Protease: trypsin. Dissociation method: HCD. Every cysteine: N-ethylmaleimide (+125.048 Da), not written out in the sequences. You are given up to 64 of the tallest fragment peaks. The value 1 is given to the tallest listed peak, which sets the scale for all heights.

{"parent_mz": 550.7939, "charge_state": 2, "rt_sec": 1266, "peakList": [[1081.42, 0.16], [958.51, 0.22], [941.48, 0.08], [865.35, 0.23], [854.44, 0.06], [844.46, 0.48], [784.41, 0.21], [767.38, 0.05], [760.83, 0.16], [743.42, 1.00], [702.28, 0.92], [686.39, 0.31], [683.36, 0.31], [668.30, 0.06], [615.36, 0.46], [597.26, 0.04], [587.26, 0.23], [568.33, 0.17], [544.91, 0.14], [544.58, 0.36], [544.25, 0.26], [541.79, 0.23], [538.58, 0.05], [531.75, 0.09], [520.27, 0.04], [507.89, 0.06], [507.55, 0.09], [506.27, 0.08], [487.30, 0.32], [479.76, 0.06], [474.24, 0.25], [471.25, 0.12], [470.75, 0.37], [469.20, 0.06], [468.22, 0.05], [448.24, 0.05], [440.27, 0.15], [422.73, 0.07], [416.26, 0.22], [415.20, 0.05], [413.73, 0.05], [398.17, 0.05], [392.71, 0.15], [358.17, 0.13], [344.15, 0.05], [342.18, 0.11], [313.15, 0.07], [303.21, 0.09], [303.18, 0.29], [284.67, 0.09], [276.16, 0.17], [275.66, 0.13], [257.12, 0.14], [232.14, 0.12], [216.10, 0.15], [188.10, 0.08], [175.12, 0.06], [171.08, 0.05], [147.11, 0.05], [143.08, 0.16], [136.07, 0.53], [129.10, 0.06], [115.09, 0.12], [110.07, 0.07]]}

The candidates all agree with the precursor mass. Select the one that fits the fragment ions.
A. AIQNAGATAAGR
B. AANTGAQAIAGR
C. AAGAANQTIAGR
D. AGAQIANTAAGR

B fits best. The matched b and y ions number 3 for A, 16 for B, 8 for C and 3 for D.

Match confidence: very strong
Labelled peaks: 743.42 (y8); 844.46 (y9); 615.36 (y6); 470.75 (y10-H2O++); 487.30 (y5); 686.39 (y7); 303.18 (y3); 541.79 (parent-H2O++); 958.51 (y10); 416.26 (y4); 143.08 (b2); 216.10 (NT internal); 257.12 (b3); 358.17 (b4); 232.14 (y2); 471.25 (y10-NH3++); 115.09 (a2); 188.10 (NT-CO internal); 941.48 (y10-NH3); 506.27 (y11-H2O++); 422.73 (y9++); 479.76 (y10++); 175.12 (y1); 469.20 (b6-NH3); 668.30 (b8-NH3); 398.17 (b5-NH3); 344.15 (ANTG internal); 413.73 (y9-H2O++); 468.22 (b6-H2O); 415.20 (b5)